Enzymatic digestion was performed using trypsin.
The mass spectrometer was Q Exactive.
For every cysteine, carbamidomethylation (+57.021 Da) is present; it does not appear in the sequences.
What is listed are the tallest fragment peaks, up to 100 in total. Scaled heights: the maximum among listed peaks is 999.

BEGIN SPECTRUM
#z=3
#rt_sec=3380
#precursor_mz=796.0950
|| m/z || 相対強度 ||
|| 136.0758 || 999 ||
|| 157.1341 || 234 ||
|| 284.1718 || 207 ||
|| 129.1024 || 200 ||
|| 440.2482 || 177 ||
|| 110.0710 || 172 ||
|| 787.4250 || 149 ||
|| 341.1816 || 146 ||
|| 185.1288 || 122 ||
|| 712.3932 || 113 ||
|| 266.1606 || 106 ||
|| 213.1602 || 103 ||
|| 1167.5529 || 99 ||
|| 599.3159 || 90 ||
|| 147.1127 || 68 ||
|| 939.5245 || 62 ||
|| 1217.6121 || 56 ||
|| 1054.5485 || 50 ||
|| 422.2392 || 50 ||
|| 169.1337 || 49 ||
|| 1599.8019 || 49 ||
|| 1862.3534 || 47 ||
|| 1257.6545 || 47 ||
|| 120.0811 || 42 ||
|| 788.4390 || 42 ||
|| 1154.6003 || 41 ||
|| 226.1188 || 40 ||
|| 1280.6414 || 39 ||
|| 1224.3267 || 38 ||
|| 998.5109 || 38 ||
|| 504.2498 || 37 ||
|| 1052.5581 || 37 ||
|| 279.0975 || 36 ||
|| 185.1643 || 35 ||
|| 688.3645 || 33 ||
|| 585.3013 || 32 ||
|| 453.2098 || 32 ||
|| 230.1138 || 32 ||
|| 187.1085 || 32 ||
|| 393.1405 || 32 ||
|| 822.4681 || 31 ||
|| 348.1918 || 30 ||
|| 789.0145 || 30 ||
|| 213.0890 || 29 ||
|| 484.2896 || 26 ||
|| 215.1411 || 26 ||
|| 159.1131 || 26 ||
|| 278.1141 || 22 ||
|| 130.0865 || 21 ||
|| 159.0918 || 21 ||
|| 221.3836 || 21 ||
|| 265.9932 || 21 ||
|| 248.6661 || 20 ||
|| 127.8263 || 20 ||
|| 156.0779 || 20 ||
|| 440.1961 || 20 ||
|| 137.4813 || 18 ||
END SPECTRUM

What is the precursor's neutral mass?
With 1.00728 as the proton mass, (m/z − 1.00728) × 3 = 2385.263 Da.

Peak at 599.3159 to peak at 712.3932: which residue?
The separation is 113.0773, consistent with leucine or isoleucine (L/I) at residue mass 113.0841.

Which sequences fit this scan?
{"ALYPDKVPVSVYDNLIDTVHK": "near certain, 99%"}

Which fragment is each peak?
Imm-H at 110.0710 | y1-H2O at 129.1024 | y1-NH3 at 130.0865 | Imm-Y at 136.0758 | y1 at 147.1127 | a2 at 157.1341 | internal VS-CO at 159.1131 | b2 at 185.1288 | internal VS at 187.1085 | y2-H2O at 266.1606 | internal YD at 279.0975 | y2 at 284.1718 | internal PDK at 341.1816 | b3 at 348.1918 | internal YDN at 393.1405 | internal PDKV at 440.2482 | internal DTVH at 453.2098 | y4 at 484.2896 | y5 at 599.3159 | b6 at 688.3645 | y6 at 712.3932 | b7 at 787.4250 | y8 at 939.5245 | y9 at 1054.5485 | y10 at 1217.6121

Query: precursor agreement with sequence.
Against the calculated m/z of 796.0933, the error is +2.2 ppm.

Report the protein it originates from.
Oligopeptidase F (pepF, S5ZZB5, Treponema pedis), residues 267 to 287.

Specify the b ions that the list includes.
b2, b3, b6 and b7.

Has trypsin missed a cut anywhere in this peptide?
1 (after K6).